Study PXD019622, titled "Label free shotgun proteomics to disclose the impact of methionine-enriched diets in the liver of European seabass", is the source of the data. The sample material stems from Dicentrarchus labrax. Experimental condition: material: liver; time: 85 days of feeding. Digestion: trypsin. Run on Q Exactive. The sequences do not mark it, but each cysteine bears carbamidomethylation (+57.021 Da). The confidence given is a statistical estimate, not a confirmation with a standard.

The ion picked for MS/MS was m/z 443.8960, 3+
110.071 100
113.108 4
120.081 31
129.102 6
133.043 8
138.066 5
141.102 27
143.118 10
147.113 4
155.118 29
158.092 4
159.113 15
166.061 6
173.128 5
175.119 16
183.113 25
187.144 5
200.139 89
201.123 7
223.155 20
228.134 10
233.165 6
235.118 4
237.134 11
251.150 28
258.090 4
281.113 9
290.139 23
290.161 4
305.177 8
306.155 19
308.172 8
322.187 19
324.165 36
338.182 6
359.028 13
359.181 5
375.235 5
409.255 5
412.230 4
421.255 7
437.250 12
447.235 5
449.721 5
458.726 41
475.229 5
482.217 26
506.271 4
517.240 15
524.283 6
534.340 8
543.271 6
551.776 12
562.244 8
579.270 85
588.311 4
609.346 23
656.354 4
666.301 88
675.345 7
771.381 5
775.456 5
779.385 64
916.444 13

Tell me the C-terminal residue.
Residue: arginine (R).

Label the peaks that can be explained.
110.07 → imm H
120.08 → imm F
133.04 → imm C(cam)
158.09 → y1-NH3
173.13 → IS-CO internal
175.12 → y1
183.11 → IS-H2O internal
200.14 → a2
201.12 → IS internal
223.16 → HL-CO internal
228.13 → b2
237.13 → VH internal
251.15 → HL internal
258.09 → PC internal
290.14 → y4 2+
306.16 → SVH-H2O internal
322.19 → y2
324.17 → SVH internal
338.18 → HLS internal
437.25 → ISVH internal
449.72 → y7-H2O 2+
458.73 → y7 2+
482.22 → y3
551.78 → y9 2+
562.24 → y4-NH3
579.27 → y4
666.30 → y5
779.39 → y6
916.44 → y7

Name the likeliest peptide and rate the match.
* NISVHLSPCFR, probability 99%